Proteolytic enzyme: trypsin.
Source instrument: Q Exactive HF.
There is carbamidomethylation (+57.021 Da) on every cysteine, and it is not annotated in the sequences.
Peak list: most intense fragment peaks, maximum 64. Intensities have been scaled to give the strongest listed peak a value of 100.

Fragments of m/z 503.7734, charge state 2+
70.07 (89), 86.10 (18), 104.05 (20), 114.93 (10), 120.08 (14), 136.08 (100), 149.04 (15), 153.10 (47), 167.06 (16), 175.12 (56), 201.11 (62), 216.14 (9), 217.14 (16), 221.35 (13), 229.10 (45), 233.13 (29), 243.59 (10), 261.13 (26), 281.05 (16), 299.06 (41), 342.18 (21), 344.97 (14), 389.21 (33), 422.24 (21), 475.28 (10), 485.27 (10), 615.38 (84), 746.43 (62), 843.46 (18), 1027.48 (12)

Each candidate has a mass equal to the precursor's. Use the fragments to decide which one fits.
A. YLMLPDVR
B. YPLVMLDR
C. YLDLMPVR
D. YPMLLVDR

Result: D, YPMLLVDR.

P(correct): 99%
Marked peaks: Imm-Y = 136.08 | Imm-P = 70.07 | y5 = 615.38 | y6 = 746.43 | PM-CO internal = 201.11 | y1 = 175.12 | PM internal = 229.10 | y3 = 389.21 | a2 = 233.13 | b2 = 261.13 | y7²⁺ = 422.24 | Imm-M = 104.05 | Imm-L/I = 86.10 | y4-NH3 = 485.27